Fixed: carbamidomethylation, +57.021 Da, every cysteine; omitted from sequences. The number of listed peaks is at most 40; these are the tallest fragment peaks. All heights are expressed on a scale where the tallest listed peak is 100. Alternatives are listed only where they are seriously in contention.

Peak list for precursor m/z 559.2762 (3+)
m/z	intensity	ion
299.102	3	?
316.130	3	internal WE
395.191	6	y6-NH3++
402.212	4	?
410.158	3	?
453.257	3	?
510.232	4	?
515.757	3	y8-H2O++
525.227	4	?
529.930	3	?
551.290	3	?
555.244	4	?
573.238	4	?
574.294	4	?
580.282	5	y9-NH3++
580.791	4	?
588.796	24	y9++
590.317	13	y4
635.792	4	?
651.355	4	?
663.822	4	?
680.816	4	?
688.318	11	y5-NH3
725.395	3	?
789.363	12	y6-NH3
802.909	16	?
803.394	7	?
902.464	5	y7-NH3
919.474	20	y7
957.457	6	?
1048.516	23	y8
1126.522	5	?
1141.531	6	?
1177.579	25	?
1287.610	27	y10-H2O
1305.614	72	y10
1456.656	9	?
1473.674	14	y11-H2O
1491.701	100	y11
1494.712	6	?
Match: AIWEQELTDMRQR (99%)
Modifications: none
Molecular formula: C71H114N22O23S
Theoretical neutral mass: 1674.8148 Da
Mass error: -4.8 ppm
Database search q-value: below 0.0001
Protein match: Aspartate aminotransferase (aspC, P00509)

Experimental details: Organisms in this study: Saccharomyces cerevisiae and Escherichia coli str. K-12 substr. W3110. The sample: extract: newly synthesised protein eluate (amino acid-blocked streptavidin beads). The digest was prepared with trypsin. The instrument used was Bruker Daltonics timsTOF series.